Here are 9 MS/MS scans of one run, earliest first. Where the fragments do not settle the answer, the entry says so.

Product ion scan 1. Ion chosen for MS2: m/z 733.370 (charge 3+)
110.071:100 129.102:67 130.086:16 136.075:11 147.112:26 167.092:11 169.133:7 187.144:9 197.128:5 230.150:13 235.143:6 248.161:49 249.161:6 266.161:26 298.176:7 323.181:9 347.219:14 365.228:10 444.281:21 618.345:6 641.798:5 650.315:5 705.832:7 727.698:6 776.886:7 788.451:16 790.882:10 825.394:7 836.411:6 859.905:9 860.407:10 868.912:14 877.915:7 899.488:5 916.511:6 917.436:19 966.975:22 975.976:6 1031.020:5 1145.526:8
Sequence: HKVYAC[Carbamidomethyl]EVTH[Carbamidomethyl]QGLSSPVTK
Posterior probability: 0.35
Could also be: HKVYAC[Carbamidomethyl]E[Carbamidomethyl]VTHQGLSSPVTK (0.35)
Localization is not certain.
Fragment assignments (top candidate):
110.071 100 immonium H
129.102 67 y1-H2O
130.086 16 y1-NH3
136.075 11 immonium Y
147.112 26 y1
167.092 11 ?
169.133 7 int. PV-CO
187.144 9 ?
197.128 5 int. PV
230.150 13 y2-H2O
235.143 6 ?
248.161 49 y2
249.161 6 ?
266.161 26 b2
298.176 7 int. PVT
323.181 9 ?
347.219 14 b3-H2O
365.228 10 b3
444.281 21 y4
618.345 6 y6
641.798 5 b10^2+
650.315 5 ?
705.832 7 b11^2+
727.698 6 precursor-NH3^3+
776.886 7 ?
788.451 16 y8
790.882 10 b13^2+
825.394 7 b14-H2O^2+
836.411 6 ?
859.905 9 ?
860.407 10 ?
868.912 14 b15-H2O^2+
877.915 7 b15^2+
899.488 5 y9-NH3
916.511 6 y9
917.436 19 y16^2+
966.975 22 y17^2+
975.976 6 b17^2+
1031.020 5 y18^2+
1145.526 8 ?

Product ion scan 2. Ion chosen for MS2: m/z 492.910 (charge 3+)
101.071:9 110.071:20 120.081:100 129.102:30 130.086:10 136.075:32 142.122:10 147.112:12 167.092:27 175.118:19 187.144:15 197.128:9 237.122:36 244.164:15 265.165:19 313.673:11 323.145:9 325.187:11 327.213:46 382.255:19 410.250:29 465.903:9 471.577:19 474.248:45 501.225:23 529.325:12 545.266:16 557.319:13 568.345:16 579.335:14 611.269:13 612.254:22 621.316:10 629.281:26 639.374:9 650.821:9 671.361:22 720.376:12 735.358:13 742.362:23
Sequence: RLGM[Oxidation]FNIQH[Carbamidomethyl]C[Carbamidomethyl]K
Posterior probability: 0.90
Could also be: none
Modified residues: oxidation on M4, carbamidomethylation on H9 and carbamidomethylation on C10; Elemental formula: C62H101N21O17S2
Fragment assignments:
101.071 9 immonium Q
110.071 20 immonium H
120.081 100 immonium F
129.102 30 y1-H2O
130.086 10 y1-NH3
136.075 32 ?
142.122 10 ?
147.112 12 y1
167.092 27 ?
175.118 19 ?
187.144 15 ?
197.128 9 ?
237.122 36 ?
244.164 15 ?
265.165 19 ?
313.673 11 ?
323.145 9 int. QH[Carbamidomethyl]
325.187 11 ?
327.213 46 b3
382.255 19 ?
410.250 29 b4-CH4SO
465.903 9 ?
471.577 19 precursor-CH4SO^3+
474.248 45 b4
501.225 23 y3
529.325 12 ?
545.266 16 ?
557.319 13 b5-CH4SO
568.345 16 ?
579.335 14 ?
611.269 13 y4-H2O
612.254 22 y4-NH3
621.316 10 b5
629.281 26 y4
639.374 9 ?
650.821 9 ?
671.361 22 b6-CH4SO
720.376 12 ?
735.358 13 b6
742.362 23 y5

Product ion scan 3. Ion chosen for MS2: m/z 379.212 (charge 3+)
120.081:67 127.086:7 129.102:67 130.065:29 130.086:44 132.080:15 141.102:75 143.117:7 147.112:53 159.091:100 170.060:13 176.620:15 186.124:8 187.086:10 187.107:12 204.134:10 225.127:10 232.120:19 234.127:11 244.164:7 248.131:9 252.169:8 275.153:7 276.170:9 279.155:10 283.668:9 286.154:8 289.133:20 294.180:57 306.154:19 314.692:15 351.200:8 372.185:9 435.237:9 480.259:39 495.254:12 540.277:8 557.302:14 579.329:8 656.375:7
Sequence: [Carbamidomethyl]-KKGADVWFK
Posterior probability: 0.35
Could also be: K[Carbamidomethyl]KGADVWFK (0.30); KK[Carbamidomethyl]GADVWFK (0.05)
Localization is not certain.
Fragment assignments (top candidate):
120.081 67 immonium F
127.086 7 ?
129.102 67 y1-H2O
130.065 29 ?
130.086 44 y1-NH3
132.080 15 ?
141.102 75 ?
143.117 7 ?
147.112 53 y1
159.091 100 immonium W
170.060 13 ?
176.620 15 ?
186.124 8 b1
187.086 10 ?
187.107 12 ?
204.134 10 ?
225.127 10 ?
232.120 19 y3-NH3^2+
234.127 11 ?
244.164 7 ?
248.131 9 ?
252.169 8 ?
275.153 7 ?
276.170 9 y2-H2O
279.155 10 b5^2+
283.668 9 ?
286.154 8 int. VW
289.133 20 ?
294.180 57 y2
306.154 19 ?
314.692 15 ?
351.200 8 ?
372.185 9 int. KGAD
435.237 9 ?
480.259 39 y3
495.254 12 ?
540.277 8 b5-NH3
557.302 14 b5
579.329 8 y4
656.375 7 b6

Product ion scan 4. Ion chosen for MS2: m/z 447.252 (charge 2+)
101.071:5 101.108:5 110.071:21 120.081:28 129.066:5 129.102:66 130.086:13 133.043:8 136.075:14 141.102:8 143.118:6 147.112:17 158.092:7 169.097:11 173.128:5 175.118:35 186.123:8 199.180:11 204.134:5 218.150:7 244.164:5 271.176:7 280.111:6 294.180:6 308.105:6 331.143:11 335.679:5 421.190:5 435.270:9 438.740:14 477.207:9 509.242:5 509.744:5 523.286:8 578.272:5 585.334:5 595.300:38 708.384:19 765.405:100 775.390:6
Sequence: KGIC[Carbamidomethyl]FIR
Posterior probability: 0.99
Could also be: none
Modified residues: carbamidomethylation on C4; Elemental formula: C40H68N12O9S
Fragment assignments:
101.071 5 ?
101.108 5 a1
110.071 21 ?
120.081 28 immonium F
129.066 5 ?
129.102 66 ?
130.086 13 ?
133.043 8 immonium C(cam)
136.075 14 ?
141.102 8 ?
143.118 6 ?
147.112 17 ?
158.092 7 y1-NH3
169.097 11 b2-NH3
173.128 5 ?
175.118 35 y1
186.123 8 b2
199.180 11 ?
204.134 5 ?
218.150 7 ?
244.164 5 ?
271.176 7 y2-NH3
280.111 6 int. C[Carbamidomethyl]F-CO
294.180 6 ?
308.105 6 int. C[Carbamidomethyl]F
331.143 11 int. GIC[Carbamidomethyl]
335.679 5 ?
421.190 5 int. IC[Carbamidomethyl]F
435.270 9 y3
438.740 14 precursor-NH3^2+
477.207 9 ?
509.242 5 ?
509.744 5 ?
523.286 8 ?
578.272 5 y4-NH3
585.334 5 ?
595.300 38 y4
708.384 19 y5
765.405 100 y6
775.390 6 ?

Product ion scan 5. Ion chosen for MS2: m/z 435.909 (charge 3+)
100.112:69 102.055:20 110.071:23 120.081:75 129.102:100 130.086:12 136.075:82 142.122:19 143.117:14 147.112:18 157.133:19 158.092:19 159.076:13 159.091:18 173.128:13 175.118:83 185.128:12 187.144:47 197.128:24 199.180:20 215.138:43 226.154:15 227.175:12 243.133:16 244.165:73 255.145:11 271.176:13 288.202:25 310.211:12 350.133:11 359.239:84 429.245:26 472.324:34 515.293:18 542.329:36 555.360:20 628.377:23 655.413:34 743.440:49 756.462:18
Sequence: [Carbamidomethyl]-LKYENELALR
Posterior probability: 0.15
Could also be: LKYENE[Carbamidomethyl]LALR (0.10); LKYE[Carbamidomethyl]NELALR (0.05); LK[Carbamidomethyl]YENELALR (0.05)
Localization is not certain.
Fragment assignments (top candidate):
100.112 69 ?
102.055 20 immonium E
110.071 23 ?
120.081 75 ?
129.102 100 ?
130.086 12 ?
136.075 82 immonium Y
142.122 19 ?
143.117 14 a1
147.112 18 ?
157.133 19 ?
158.092 19 y1-NH3
159.076 13 ?
159.091 18 ?
173.128 13 ?
175.118 83 y1
185.128 12 ?
187.144 47 ?
197.128 24 ?
199.180 20 ?
215.138 43 ?
226.154 15 ?
227.175 12 ?
243.133 16 ?
244.165 73 ?
255.145 11 ?
271.176 13 y2-NH3
288.202 25 y2
310.211 12 ?
350.133 11 ?
359.239 84 y3
429.245 26 ?
472.324 34 y4
515.293 18 ?
542.329 36 ?
555.360 20 ?
628.377 23 ?
655.413 34 ?
743.440 49 ?
756.462 18 ?

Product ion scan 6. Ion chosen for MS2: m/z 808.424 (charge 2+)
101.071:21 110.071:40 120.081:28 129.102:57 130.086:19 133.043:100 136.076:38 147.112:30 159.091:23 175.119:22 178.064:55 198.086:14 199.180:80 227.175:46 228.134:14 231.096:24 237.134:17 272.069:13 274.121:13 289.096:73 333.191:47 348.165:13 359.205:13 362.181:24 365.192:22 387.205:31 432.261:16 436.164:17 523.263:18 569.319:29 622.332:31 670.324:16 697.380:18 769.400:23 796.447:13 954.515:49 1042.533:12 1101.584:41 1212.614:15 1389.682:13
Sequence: LLC[Carbamidomethyl]QFGTVQHVWK
Posterior probability: 0.99
Could also be: none
Modified residues: carbamidomethylation on C3; Elemental formula: C75H114N20O18S
Fragment assignments:
101.071 21 immonium Q
110.071 40 immonium H
120.081 28 immonium F
129.102 57 y1-H2O
130.086 19 y1-NH3
133.043 100 immonium C(cam)
136.076 38 ?
147.112 30 y1
159.091 23 immonium W
175.119 22 ?
178.064 55 ?
198.086 14 ?
199.180 80 a2
227.175 46 b2
228.134 14 int. VQ
231.096 24 ?
237.134 17 int. HV
272.069 13 ?
274.121 13 int. LC[Carbamidomethyl]
289.096 73 int. C[Carbamidomethyl]Q
333.191 47 y2
348.165 13 ?
359.205 13 a3
362.181 24 ?
365.192 22 int. VQH
387.205 31 b3
432.261 16 y3
436.164 17 int. C[Carbamidomethyl]QF
523.263 18 ?
569.319 29 y4
622.332 31 ?
670.324 16 ?
697.380 18 y5
769.400 23 ?
796.447 13 y6
954.515 49 y8
1042.533 12 ?
1101.584 41 y9
1212.614 15 y10-NH3
1389.682 13 y11

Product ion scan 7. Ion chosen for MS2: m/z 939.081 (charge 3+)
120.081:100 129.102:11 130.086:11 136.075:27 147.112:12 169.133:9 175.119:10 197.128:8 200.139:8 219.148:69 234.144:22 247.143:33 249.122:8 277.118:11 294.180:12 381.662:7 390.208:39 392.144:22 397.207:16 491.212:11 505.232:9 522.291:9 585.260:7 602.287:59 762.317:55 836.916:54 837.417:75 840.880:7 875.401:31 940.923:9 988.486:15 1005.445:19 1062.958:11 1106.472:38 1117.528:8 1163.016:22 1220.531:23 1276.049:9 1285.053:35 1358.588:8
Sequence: VFEDLSDEAERDEYELLC[Carbamidomethyl]PDNTR
Posterior probability: 0.99
Could also be: none
Modified residues: carbamidomethylation on C18; Elemental formula: C118H179N31O47S
Fragment assignments:
120.081 100 immonium F
129.102 11 ?
130.086 11 ?
136.075 27 immonium Y
147.112 12 ?
169.133 9 ?
175.119 10 y1
197.128 8 ?
200.139 8 ?
219.148 69 a2
234.144 22 ?
247.143 33 b2
249.122 8 int. FE-CO
277.118 11 int. FE
294.180 12 ?
381.662 7 y6^2+
390.208 39 y3
392.144 22 int. FED
397.207 16 ?
491.212 11 b4
505.232 9 y4
522.291 9 ?
585.260 7 y5-NH3
602.287 59 y5
762.317 55 y6
836.916 54 ?
837.417 75 ?
840.880 7 y13^2+
875.401 31 y7
940.923 9 y15^2+
988.486 15 y8
1005.445 19 y16^2+
1062.958 11 y17^2+
1106.472 38 y18^2+
1117.528 8 y9
1163.016 22 y19^2+
1220.531 23 y20^2+
1276.049 9 y21-H2O^2+
1285.053 35 y21^2+
1358.588 8 y22^2+

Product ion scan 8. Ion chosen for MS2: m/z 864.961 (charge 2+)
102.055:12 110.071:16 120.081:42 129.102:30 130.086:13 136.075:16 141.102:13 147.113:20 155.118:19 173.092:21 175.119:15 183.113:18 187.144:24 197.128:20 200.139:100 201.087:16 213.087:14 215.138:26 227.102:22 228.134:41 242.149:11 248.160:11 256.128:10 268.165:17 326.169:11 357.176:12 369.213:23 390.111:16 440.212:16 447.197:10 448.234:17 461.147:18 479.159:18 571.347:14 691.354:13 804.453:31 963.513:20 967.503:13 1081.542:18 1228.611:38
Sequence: LTATIFNYLKDC[Carbamidomethyl]IR selected as M+1
Posterior probability: 0.99
Could also be: none
Modified residues: carbamidomethylation on C12; Elemental formula: C78H126N20O22S
Fragment assignments:
102.055 12 ?
110.071 16 ?
120.081 42 immonium F
129.102 30 ?
130.086 13 ?
136.075 16 immonium Y
141.102 13 ?
147.113 20 ?
155.118 19 ?
173.092 21 ?
175.119 15 y1
183.113 18 ?
187.144 24 a2
197.128 20 b2-H2O
200.139 100 ?
201.087 16 ?
213.087 14 ?
215.138 26 b2
227.102 22 ?
228.134 41 ?
242.149 11 ?
248.160 11 ?
256.128 10 ?
268.165 17 b3-H2O
326.169 11 ?
357.176 12 ?
369.213 23 b4-H2O
390.111 16 ?
440.212 16 ?
447.197 10 ?
448.234 17 y3
461.147 18 ?
479.159 18 ?
571.347 14 ?
691.354 13 y5
804.453 31 ?
963.513 20 ?
967.503 13 y7
1081.542 18 y8
1228.611 38 y9

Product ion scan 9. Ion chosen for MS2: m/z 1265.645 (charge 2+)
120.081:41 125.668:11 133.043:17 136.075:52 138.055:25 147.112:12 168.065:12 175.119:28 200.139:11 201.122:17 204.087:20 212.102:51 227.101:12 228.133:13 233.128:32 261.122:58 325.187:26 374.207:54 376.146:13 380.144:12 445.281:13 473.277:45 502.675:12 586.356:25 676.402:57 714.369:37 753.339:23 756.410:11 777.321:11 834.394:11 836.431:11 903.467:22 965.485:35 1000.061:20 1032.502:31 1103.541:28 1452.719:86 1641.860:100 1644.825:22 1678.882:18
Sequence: TYDPYLVLIPDVAAYC[Carbamidomethyl]PAYVVK
Posterior probability: 0.90
Could also be: none
Modified residues: carbamidomethylation on C16; Elemental formula: C121H180N24O33S
Fragment assignments:
120.081 41 ?
125.668 11 ?
133.043 17 immonium C(cam)
136.075 52 immonium Y
138.055 25 ?
147.112 12 y1
168.065 12 ?
175.119 28 ?
200.139 11 ?
201.122 17 ?
204.087 20 ?
212.102 51 ?
227.101 12 ?
228.133 13 ?
233.128 32 ?
261.122 58 ?
325.187 26 ?
374.207 54 int. PYL
376.146 13 int. YDP
380.144 12 b3
445.281 13 ?
473.277 45 int. PYLV
502.675 12 ?
586.356 25 int. PYLVL
676.402 57 y6
714.369 37 ?
753.339 23 b6
756.410 11 ?
777.321 11 ?
834.394 11 b7-H2O
836.431 11 y7
903.467 22 ?
965.485 35 ?
1000.061 20 ?
1032.502 31 ?
1103.541 28 ?
1452.719 86 y13
1641.860 100 ?
1644.825 22 ?
1678.882 18 y15

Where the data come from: Organisms in this study: Mycobacterium tuberculosis and Homo sapiens. Proteomic survey of sputum and blood plasma from people with active tuberculosis, latent tuberculosis and healthy individuals, aiming to find biomarkers that distinguish infection outcomes. Experimental condition: extract: FASP tryptic digest. The protein sample was treated with trypsin for digestion. The spectra come from Q Exactive, and fragmentation was by HCD.